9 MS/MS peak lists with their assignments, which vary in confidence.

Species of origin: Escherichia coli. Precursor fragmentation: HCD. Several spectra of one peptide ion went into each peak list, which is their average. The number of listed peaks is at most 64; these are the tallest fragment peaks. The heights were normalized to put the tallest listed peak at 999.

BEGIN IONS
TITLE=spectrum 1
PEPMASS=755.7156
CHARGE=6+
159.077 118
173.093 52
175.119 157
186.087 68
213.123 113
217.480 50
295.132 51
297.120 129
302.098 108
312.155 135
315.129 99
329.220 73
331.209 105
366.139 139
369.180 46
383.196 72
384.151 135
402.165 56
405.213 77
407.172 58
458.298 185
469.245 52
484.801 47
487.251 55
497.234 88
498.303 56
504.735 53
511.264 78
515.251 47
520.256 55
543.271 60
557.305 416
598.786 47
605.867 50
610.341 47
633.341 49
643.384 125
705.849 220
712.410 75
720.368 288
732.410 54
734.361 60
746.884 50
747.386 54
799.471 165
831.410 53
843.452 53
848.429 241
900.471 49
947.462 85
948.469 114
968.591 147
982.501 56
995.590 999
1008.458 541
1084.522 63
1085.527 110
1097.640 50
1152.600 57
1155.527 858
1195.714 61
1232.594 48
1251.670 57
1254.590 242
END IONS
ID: IGSGIETM[Oxidation]QQISMVGN[Deamidated]DLKLDN[Deamidated]GVGVC[Carbamidomethyl]GKEGQSLPVGVGQPTLK
Posterior probability: 35%
Alternatives: IGSGIETMQQISM[Oxidation]VGN[Deamidated]DLKLDN[Deamidated]GVGVC[Carbamidomethyl]GKEGQSLPVGVGQPTLK, probability 25%
These differ only in where the modification sits.
Assignments under the best match:
297.120,internal EGQ-H2O
315.129,internal EGQ
402.165,internal EGQS
458.298,y4
498.303,y10 2+
557.305,b6
643.384,y6
799.471,y8
995.590,y10
1195.714,y12

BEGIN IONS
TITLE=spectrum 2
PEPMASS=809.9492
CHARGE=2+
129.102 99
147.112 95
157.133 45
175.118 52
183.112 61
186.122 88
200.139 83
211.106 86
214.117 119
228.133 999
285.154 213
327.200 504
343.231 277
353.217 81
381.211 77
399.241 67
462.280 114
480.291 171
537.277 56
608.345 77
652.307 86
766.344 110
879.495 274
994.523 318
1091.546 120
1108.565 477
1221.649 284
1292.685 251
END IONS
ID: INVALNN[Deamidated]GTLQHPVK
Posterior probability: 99%
Alternatives: n/a
Formula: C71H119N21O22
Monoisotopic mass: 1617.8839 Da
Bond coverage: 10 of 14
Residues the ladder does not order: I1-N2, G8-L10, P13-V14
Assignments:
129.102,y1-H2O
147.112,y1
186.122,internal NV-CO
200.139,a2
211.106,b2-NH3
214.117,internal NV
228.133,b2
285.154,internal NVA
327.200,b3
343.231,y3
381.211,b4-NH3
462.280,y4-H2O
480.291,y4
608.345,y5
879.495,y8
994.523,y9
1091.546,y10-NH3
1108.565,y10
1221.649,y11
1292.685,y12

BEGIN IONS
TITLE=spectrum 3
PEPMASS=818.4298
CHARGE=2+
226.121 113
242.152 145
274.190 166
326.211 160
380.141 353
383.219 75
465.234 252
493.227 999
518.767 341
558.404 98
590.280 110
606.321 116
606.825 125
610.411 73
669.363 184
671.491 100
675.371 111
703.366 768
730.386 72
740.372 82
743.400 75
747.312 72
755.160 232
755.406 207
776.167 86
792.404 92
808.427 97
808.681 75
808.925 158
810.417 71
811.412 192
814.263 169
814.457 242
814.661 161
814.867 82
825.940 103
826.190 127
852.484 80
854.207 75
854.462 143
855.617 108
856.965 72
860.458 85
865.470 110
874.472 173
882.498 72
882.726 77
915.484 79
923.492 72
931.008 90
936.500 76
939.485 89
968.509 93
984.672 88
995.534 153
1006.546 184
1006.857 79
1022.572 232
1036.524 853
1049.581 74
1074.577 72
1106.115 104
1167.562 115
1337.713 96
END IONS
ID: ILELMPQAEIDAHR
Posterior probability: 90%
Alternatives: n/a
Formula: C71H118N20O22S
Monoisotopic mass: 1634.8450 Da
Bond coverage: 6 of 13
Residues the ladder does not order: I1-L4, E9-D11, A12-R14
Assignments:
383.219,y3
518.767,y9 2+
740.372,y6
808.427,b7-NH3
811.412,y7
939.485,y8
1036.524,y9
1167.562,y10

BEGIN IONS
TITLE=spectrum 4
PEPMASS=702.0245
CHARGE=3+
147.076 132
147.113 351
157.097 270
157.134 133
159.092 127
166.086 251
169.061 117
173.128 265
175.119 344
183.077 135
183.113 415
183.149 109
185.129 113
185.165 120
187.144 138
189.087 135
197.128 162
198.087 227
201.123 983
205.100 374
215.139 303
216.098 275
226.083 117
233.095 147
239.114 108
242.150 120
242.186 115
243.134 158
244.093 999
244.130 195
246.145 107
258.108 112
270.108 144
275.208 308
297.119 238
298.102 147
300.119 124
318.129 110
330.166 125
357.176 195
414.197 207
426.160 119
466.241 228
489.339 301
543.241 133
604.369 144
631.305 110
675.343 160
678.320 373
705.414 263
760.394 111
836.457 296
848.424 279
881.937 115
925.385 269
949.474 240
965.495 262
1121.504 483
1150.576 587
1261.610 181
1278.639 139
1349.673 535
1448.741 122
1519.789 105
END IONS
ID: IDLN[Deamidated]QAVAQGQEMTDTLKK
Posterior probability: 99%
Alternatives: n/a
Formula: C88H150N24O33S
Monoisotopic mass: 2103.0518 Da
Bond coverage: 13 of 18
Residues the ladder does not order: I1-L3, N4-Q5, G10-Q11, T16-L17
Assignments:
147.113,y1
201.123,a2
242.150,internal AVA
275.208,y2
300.119,internal TDT-H2O
318.129,internal TDT
330.166,internal DTL
357.176,internal LN[Deamidated]Q
414.197,internal N[Deamidated]QAV
489.339,y4
604.369,y5
631.305,y11-NH3 2+
675.343,y12 2+
705.414,y6
760.394,y14 2+
836.457,y7
881.937,y16 2+
965.495,y8
1150.576,y10
1261.610,y11-NH3
1278.639,y11
1349.673,y12
1448.741,y13
1519.789,y14

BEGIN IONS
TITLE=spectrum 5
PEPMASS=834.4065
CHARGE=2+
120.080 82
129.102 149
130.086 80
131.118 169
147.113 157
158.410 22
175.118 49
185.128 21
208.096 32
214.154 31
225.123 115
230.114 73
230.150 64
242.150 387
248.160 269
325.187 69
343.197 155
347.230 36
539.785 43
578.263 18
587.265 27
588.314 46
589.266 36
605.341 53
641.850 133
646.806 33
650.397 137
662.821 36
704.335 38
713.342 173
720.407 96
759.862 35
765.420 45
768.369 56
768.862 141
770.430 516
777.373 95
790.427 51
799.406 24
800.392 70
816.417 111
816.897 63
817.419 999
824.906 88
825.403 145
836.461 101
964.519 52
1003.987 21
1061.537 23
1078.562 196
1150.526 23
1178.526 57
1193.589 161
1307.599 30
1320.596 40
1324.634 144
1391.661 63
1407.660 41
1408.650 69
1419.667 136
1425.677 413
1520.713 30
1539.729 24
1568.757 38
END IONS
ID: IQ[Deamidated]TMDNQADRFVTK
Posterior probability: 99%
Alternatives: n/a
Formula: C70H114N20O25S
Monoisotopic mass: 1666.7985 Da
Bond coverage: 11 of 13
Residues the ladder does not order: I1-Q2, R10-F11
Assignments:
120.080,imm(F)
129.102,y1-H2O
130.086,y1-NH3
147.113,y1
225.123,b2-H2O
230.150,y2-H2O
248.160,y2
347.230,y3
539.785,y9 2+
650.397,y5
662.821,y11 2+
704.335,y12-H2O 2+
713.342,y12 2+
765.420,y6
768.862,y13-H2O 2+
825.403,precursor-H2O 2+
836.461,y7
964.519,y8
1061.537,y9-NH3
1078.562,y9
1193.589,y10
1307.599,y11-NH3
1324.634,y11
1407.660,y12-H2O
1408.650,y12-NH3
1425.677,y12

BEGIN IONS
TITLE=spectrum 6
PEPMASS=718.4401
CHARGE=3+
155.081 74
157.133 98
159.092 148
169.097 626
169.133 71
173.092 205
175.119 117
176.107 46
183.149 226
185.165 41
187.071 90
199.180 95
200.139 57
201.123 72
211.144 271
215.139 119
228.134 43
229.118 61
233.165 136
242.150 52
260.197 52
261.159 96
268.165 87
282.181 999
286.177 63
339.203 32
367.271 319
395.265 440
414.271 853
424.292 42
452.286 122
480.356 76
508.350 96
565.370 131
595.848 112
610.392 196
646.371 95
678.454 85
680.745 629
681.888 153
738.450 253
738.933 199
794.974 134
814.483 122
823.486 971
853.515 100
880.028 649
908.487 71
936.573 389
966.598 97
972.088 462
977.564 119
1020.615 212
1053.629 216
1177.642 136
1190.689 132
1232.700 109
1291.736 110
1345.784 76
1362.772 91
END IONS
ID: IPALLGILATHSLDKPVPGLK
Posterior probability: 99%
Alternatives: n/a
Formula: C101H173N25O26
Monoisotopic mass: 2152.2984 Da
Bond coverage: 16 of 20
Residues the ladder does not order: D14-K15, P16-V17, P18-G19, L20-K21
Assignments:
155.081,internal PG
169.097,internal PA
173.092,internal AT
183.149,a2
201.123,internal SL
211.144,b2
229.118,internal LD
260.197,y2
268.165,internal PGL
282.181,b3
286.177,internal LAT
367.271,a4
395.265,b4
414.271,y4
452.286,internal PALLG
480.356,a5
508.350,b5
565.370,b6
595.848,y11 2+
610.392,y6
646.371,y12 2+
678.454,b7
680.745,y20 3+
681.888,y13 2+
794.974,y15 2+
814.483,y16-H2O 2+
823.486,y16 2+
853.515,y8
880.028,y17 2+
936.573,y18 2+
966.598,y9
972.088,y19 2+
1020.615,y20 2+
1053.629,y10
1190.689,y11
1291.736,y12
1362.772,y13

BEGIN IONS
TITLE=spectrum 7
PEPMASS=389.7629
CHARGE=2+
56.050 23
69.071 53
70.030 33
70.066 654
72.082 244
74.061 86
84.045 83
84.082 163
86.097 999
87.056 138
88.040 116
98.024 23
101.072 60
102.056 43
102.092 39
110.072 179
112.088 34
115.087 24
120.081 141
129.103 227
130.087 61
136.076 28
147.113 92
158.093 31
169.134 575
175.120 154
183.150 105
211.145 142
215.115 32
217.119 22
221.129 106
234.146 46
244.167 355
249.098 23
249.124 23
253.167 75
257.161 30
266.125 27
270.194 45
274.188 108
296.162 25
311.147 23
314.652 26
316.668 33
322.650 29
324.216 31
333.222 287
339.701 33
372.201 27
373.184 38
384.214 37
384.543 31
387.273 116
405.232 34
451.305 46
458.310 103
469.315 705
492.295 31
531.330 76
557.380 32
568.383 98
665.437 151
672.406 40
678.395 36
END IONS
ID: IPVPKPK
Posterior probability: 99%
Alternatives: n/a
Formula: C38H67N9O8
Monoisotopic mass: 777.5113 Da
Bond coverage: 5 of 6
Residues the ladder does not order: P4-K5
Assignments:
70.066,imm(P)
72.082,imm(V)
84.082,imm(K-NH3)
86.097,imm(L/I)
129.103,y1-H2O
130.087,y1-NH3
147.113,y1
183.150,a2
211.145,b2
244.167,y2
333.222,y6 2+
451.305,y4-H2O
469.315,y4
568.383,y5
665.437,y6

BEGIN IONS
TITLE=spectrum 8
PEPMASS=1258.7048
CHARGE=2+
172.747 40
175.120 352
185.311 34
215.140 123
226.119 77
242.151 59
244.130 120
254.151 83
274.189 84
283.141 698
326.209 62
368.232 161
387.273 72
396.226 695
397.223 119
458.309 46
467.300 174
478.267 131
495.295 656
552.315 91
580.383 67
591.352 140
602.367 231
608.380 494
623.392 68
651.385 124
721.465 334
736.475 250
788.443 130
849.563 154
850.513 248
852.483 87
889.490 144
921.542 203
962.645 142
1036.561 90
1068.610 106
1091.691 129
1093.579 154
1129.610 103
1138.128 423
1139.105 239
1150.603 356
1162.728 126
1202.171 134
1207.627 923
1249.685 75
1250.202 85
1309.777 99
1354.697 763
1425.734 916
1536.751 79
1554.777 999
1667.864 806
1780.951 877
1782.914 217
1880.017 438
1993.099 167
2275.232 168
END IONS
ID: IKPGQLVLLEAFGGGFTWGSALVR
Posterior probability: 99%
Alternatives: n/a
Formula: C119H186N30O30
Monoisotopic mass: 2515.3951 Da
Bond coverage: 20 of 23
Residues the ladder does not order: P3-Q5, G19-S20
Assignments:
175.120,y1
242.151,internal QL
274.189,y2
283.141,internal PGQ
387.273,y3
396.226,internal PGQL
397.223,internal PGQL isotope
458.309,y4
495.295,internal PGQLV
602.367,y6
608.380,internal PGQLVL
736.475,b7
788.443,y7
849.563,b8
889.490,y8
962.645,b9
1036.561,y9
1091.691,b10
1093.579,y10
1129.610,y22-NH3 2+
1138.128,y22 2+
1150.603,y11
1162.728,b11
1202.171,y23 2+
1207.627,y12
1250.202,precursor-NH3 2+
1354.697,y13
1425.734,y14
1536.751,y15-H2O
1554.777,y15
1667.864,y16
1780.951,y17
1880.017,y18
1993.099,y19
2275.232,y22

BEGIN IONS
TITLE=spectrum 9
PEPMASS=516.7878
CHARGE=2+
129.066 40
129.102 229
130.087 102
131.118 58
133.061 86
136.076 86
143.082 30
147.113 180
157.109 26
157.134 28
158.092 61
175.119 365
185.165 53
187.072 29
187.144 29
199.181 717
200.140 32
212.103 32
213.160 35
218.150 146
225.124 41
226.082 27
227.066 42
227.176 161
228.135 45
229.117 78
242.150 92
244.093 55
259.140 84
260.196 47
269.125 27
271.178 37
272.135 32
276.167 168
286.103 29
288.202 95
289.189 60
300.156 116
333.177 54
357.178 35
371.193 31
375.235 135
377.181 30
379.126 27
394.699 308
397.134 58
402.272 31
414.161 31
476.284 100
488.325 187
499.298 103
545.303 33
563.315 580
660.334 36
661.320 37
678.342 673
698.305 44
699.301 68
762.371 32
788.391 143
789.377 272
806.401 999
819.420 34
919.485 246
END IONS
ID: ILQDSTVTR
Posterior probability: 99%
Alternatives: n/a
Formula: C43H77N13O16
Monoisotopic mass: 1031.5611 Da
Bond coverage: 8 of 8
Residues the ladder does not order: none
Assignments:
157.109,y1-H2O
158.092,y1-NH3
175.119,y1
199.181,a2
227.176,b2
242.150,internal LQ
244.093,internal QD
259.140,y2-NH3
276.167,y2
357.178,internal LQD
375.235,y3
394.699,y7-H2O 2+
476.284,y4
545.303,y5-H2O
563.315,y5
660.334,y6-H2O
661.320,y6-NH3
678.342,y6
788.391,y7-H2O
789.377,y7-NH3
806.401,y7
919.485,y8